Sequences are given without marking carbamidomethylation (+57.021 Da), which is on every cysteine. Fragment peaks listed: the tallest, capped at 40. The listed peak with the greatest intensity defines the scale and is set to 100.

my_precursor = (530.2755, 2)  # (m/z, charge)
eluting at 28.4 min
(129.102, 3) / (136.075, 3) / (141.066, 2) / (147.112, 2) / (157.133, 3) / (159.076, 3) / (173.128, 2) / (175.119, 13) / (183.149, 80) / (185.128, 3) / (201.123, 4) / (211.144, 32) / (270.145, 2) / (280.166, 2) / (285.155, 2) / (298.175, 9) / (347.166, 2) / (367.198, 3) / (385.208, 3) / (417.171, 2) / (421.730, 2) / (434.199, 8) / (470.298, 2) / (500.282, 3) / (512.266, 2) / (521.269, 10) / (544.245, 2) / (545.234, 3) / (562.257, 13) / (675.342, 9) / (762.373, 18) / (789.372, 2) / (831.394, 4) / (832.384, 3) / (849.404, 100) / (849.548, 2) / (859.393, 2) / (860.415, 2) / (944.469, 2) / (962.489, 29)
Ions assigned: 175.119 y1, 347.166 y3, 434.199 y4, 562.257 y5, 675.342 y6, 762.373 y7, 849.404 y8, 962.489 y9, 211.144 b2, 298.175 b3, 385.208 b4, 417.171 y4-NH3, 544.245 y5-H2O, 545.234 y5-NH3, 831.394 y8-H2O, 832.384 y8-NH3, 280.166 b3-H2O, 367.198 b4-H2O, 183.149 a2, 521.269 precursor-H2O^2, 173.128 int. LS-CO, 201.123 int. LS
Proposed sequence: PLSSLQSGDR 99%
Precursor mass error: +0.8 ppm | Share of listed intensity explained: 89% | Stretches of unproven order: G8-D9

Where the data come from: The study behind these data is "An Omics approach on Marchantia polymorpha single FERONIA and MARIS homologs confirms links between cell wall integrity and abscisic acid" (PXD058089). The sample was prepared from Marchantia polymorpha. The study compares Marchantia polymorpha knock-down mutants of the FERONIA homolog (Mpfer-1) and the MARIS homolog (Mpmri-1) with wild-type Tak-1 and Tak-2 by transcriptomics and proteomics. It asks how these cell wall integrity components regulate defense and abscisic acid responses. Experimental condition: run type: fraction series; material: thallus with rhizoids; pooled conditions: Tak-1, Tak-2, Mpfer-1, Mpmri-1; extract: strong cation exchange fractionation; fraction: SCX fraction 5. Protein digestion was performed with trypsin. Instrument = Q Exactive Plus; fragmentation = HCD.